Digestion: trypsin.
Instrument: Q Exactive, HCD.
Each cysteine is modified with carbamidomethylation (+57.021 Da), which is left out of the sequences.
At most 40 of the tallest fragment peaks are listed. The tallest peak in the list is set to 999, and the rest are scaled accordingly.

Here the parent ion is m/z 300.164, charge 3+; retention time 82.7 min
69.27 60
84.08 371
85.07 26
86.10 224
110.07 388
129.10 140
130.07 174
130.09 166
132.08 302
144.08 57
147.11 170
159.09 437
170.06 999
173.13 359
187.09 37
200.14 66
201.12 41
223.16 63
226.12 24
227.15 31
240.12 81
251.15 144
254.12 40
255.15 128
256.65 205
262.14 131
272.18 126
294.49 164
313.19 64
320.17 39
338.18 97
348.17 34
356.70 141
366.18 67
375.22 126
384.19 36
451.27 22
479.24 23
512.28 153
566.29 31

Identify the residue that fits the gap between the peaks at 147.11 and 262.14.
The gap is 115.03, which matches aspartate (D), residue mass 115.03.

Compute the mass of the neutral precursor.
The expression (m/z − 1.00728) × 3 evaluates to 897.470 Da.

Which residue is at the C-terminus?
Residue: lysine (K).

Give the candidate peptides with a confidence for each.
WSLHLDK
ID confidence: almost certain

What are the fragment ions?
84.08 immonium K-NH3 | 86.10 immonium L/I | 110.07 immonium H | 129.10 y1-H2O | 130.09 y1-NH3 | 147.11 y1 | 159.09 immonium W | 256.65 y4(2+) | 262.14 y2 | 294.49 prec-NH3(3+) | 313.19 y5(2+) | 320.17 int(SLH-H2O) | 338.18 int(SLH) | 356.70 y6(2+) | 366.18 int(HLD) | 375.22 y3 | 451.27 int(SLHL) | 512.28 y4

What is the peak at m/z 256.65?
That peak, m/z 256.65, is y4(2+): the last 4 residues (HLDK), charge 2+.